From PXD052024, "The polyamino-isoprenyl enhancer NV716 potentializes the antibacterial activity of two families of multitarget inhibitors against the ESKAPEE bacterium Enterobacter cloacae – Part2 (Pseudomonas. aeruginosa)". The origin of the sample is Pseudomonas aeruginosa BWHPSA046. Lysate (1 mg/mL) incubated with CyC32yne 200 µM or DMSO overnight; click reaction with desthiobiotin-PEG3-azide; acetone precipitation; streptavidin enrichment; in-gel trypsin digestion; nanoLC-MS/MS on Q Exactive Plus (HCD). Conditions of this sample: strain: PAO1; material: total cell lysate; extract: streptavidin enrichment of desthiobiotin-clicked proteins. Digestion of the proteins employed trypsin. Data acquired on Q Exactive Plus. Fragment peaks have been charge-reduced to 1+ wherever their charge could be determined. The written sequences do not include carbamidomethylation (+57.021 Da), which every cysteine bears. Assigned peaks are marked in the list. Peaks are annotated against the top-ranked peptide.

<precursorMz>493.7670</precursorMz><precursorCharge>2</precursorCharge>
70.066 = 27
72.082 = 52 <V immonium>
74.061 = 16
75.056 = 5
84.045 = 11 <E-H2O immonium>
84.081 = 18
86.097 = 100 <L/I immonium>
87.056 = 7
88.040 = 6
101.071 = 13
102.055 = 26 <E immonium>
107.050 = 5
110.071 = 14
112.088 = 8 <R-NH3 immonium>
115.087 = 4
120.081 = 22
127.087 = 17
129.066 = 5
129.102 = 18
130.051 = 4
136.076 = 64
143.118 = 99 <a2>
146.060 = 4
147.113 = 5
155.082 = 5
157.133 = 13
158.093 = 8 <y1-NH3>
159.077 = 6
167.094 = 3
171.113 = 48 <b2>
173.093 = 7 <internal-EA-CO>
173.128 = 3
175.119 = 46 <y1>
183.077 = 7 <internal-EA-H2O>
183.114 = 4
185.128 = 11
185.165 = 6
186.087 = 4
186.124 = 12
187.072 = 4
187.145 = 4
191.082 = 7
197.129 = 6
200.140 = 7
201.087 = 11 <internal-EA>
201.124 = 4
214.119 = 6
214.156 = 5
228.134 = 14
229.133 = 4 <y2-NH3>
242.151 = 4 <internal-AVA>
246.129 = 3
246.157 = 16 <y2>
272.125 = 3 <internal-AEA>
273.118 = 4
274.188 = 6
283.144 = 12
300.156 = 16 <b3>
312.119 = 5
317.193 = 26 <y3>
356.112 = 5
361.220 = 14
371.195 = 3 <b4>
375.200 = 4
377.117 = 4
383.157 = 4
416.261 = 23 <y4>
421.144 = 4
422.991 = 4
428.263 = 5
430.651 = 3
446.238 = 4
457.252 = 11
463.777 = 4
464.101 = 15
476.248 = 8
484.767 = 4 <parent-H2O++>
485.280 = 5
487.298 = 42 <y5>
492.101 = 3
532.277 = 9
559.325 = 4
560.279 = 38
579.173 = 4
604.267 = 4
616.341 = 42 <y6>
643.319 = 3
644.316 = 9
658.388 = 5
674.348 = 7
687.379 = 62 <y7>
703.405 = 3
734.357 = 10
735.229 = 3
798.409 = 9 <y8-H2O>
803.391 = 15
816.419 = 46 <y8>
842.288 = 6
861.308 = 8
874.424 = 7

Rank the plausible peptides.
GLEAEAVAAR
Est. probability: 0.99

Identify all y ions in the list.
y1, y2, y3, y4, y5, y6, y7 and y8.

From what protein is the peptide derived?
Carboxyltransferase domain-containing protein (GNQ20_12795, A0A6A9K3W5), residues 76 to 85 (not unique: other genes encoding it, 7).

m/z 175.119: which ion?
At m/z 175.119 the ion is y1, which denotes the last residue (R), charge 1+.